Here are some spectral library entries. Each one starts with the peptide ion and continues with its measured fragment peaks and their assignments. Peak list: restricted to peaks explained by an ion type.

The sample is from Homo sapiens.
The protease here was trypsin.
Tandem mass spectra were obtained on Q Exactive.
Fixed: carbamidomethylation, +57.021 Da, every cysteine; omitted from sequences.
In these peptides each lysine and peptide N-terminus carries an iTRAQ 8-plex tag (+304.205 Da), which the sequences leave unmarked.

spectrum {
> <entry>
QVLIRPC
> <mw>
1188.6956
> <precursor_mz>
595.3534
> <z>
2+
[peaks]
[179.05,29.87](y1)  [276.10,100.00](y2)  [415.18,24.27](y3-NH3)
[433.27,69.20](b1)  [532.34,41.89](b2)  [545.28,29.47](y4)
[645.42,27.07](b3)  [658.37,40.40](y5)  [757.44,54.95](y6)
}
Est. probability: 0.95

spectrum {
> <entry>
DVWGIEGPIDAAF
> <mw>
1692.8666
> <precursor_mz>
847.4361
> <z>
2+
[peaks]
[102.06,33.52](imm(E))  [166.09,45.45](y1)  [305.21,46.02](tag ion)
[326.17,74.60](int(PID))  [383.19,56.59](int(GPID))  [420.24,92.95](b1)
[519.31,50.11](b2)  [705.38,22.51](b3)  [762.40,100.00](b4)
[875.49,60.00](b5)  [1004.53,55.20](b6)  [1061.55,58.92](b7)
}
Est. probability: 0.99

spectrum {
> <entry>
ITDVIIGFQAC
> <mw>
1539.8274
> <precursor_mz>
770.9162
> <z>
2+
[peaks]
[101.07,28.00](imm(Q))  [133.04,18.50](imm(C(cam)))  [179.05,100.00](y1)
[250.09,49.02](y2)  [305.21,33.70](tag ion)  [418.29,69.16](b1)
[634.37,76.10](b3)  [733.44,79.66](b4)  [846.52,61.40](b5)
}
Est. probability: 0.99

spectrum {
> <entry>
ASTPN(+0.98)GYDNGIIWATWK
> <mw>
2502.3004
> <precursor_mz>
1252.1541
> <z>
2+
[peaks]
[159.09,27.72](imm(W))  [305.21,29.15](tag ion)  [376.25,100.00](b1)
[445.27,22.63](b2-H2O)  [451.32,65.76](y1)  [463.28,31.34](b2)
[536.33,16.07](a3)  [546.32,29.91](b3-H2O)  [564.33,35.38](b3)
[637.39,27.14](y2)  [738.44,25.38](y3)  [776.40,34.91](b5)
[809.48,22.08](y4)  [995.56,19.33](y5)  [1282.57,13.08](b10)
[1395.65,12.43](b11)
}
Est. probability: 0.95

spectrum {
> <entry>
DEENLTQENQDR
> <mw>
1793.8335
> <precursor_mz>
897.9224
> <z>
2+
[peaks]
[158.09,18.22](y1-NH3)  [175.12,100.00](y1)  [243.11,5.84](int(NQ))
[420.24,85.49](b1)  [521.29,12.34](a2)  [532.25,27.95](y4)
[549.28,20.20](b2)  [661.29,9.16](y5)  [678.32,20.76](b3)
[792.37,22.76](b4)  [890.40,17.96](y7)  [905.45,16.40](b5)
[1003.49,5.80](y8)  [1117.52,18.25](y9)  [1246.57,12.47](y10)
[1375.61,21.89](y11)
}
Est. probability: 0.99